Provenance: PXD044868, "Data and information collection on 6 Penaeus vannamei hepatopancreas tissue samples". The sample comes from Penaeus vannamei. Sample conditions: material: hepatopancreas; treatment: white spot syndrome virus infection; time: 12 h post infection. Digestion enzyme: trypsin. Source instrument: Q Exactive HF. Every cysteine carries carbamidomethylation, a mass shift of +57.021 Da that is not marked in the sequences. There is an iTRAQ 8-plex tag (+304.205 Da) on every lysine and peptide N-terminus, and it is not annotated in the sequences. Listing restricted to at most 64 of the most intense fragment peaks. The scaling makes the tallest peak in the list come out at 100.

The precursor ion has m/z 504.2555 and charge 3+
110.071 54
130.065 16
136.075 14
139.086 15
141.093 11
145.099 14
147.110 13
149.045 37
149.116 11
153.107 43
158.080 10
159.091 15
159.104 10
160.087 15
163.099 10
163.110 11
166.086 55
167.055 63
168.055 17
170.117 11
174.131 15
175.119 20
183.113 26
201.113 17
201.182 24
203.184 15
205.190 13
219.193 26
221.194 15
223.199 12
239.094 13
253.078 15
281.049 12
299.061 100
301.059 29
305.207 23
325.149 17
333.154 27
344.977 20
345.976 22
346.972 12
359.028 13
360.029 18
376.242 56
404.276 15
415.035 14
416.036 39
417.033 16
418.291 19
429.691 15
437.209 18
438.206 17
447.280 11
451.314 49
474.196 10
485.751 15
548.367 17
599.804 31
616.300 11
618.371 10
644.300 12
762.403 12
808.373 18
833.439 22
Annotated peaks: 166.086 y1 +F, 447.280 b2 +AA, 762.403 b6, 833.439 b7 +A, 485.751 b8²⁺ +H, 599.804 b10²⁺ +LD, 110.071 imm(H)
Sequence: AAGGSNAHLDFF (70%)